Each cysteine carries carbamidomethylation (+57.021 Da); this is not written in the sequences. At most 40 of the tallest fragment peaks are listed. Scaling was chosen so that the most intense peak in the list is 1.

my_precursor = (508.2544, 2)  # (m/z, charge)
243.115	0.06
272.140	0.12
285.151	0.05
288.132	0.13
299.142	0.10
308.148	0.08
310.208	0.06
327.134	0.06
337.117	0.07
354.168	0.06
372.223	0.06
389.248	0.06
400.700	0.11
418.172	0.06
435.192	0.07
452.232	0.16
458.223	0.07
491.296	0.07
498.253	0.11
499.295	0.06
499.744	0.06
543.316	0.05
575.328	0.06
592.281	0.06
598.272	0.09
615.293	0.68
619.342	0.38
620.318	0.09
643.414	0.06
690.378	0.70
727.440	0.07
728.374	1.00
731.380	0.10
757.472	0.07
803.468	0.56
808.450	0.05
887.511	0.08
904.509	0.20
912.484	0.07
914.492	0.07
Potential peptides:
* TWLYYNR	0.95
Formula: C49H66N12O12
Error: +1.9 ppm
Share of listed intensity explained: 39%
Backbone bonds with an ion: 3 of 6
Protein: Lipid A 3-O-deacylase PagL (CCNA_03202, A0A0H3CBQ1)
Residues: 145-151
Precursor neutral mass: 1014.494 Da
Labelled peaks: 272.140 (y2-NH3); 288.132 (b2); 308.148 (y4^2+); 435.192 (y3-NH3); 452.232 (y3); 499.744 (p-NH3^2+); 598.272 (y4-NH3); 615.293 (y4); 728.374 (y5)

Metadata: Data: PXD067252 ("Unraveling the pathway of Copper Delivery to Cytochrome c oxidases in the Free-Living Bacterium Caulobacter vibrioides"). Sample species: Caulobacter vibrioides NA1000. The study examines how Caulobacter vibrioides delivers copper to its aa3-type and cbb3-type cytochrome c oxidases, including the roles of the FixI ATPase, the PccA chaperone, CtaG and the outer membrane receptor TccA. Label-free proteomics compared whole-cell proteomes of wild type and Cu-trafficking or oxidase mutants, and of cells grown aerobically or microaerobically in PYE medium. Recorded for this sample: strain: NA1000; material: whole cells. Digestion: trypsin. Source instrument: timsTOF Pro.